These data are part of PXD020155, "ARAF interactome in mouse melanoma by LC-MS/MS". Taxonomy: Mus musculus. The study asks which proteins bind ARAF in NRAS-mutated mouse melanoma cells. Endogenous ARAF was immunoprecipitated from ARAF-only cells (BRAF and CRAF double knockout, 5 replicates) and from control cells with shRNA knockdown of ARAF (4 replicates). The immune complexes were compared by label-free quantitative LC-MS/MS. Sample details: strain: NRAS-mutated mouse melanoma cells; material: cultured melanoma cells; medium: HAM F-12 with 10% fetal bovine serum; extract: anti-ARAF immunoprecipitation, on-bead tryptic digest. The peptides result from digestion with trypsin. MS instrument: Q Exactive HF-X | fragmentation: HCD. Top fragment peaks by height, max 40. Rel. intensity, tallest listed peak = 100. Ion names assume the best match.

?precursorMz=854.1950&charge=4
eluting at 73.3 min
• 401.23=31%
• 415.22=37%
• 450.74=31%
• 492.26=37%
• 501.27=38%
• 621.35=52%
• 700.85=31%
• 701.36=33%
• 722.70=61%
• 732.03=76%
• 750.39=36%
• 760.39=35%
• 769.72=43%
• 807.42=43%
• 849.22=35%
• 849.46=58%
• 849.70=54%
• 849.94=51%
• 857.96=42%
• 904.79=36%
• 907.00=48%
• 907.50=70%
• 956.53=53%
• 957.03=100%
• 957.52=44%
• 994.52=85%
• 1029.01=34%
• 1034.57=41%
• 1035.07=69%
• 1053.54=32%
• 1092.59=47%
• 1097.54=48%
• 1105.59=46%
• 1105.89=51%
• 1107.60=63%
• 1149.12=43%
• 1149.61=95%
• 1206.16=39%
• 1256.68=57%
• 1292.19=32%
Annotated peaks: 994.52 (y8), 1107.60 (y9 +L), 1053.54 (y26^3), 1029.01 (b18^2), 1097.54 (b19^2 +H), 732.03 (b19^3), 769.72 (b20^3 +L), 807.42 (b21^3 +L), 849.94 (precursor-17^4)
Best match: VGVEFTLERSQITRDHMGHLLYQLVQSEK
Match probability: 60%
Measured neutral mass: 3412.751 Da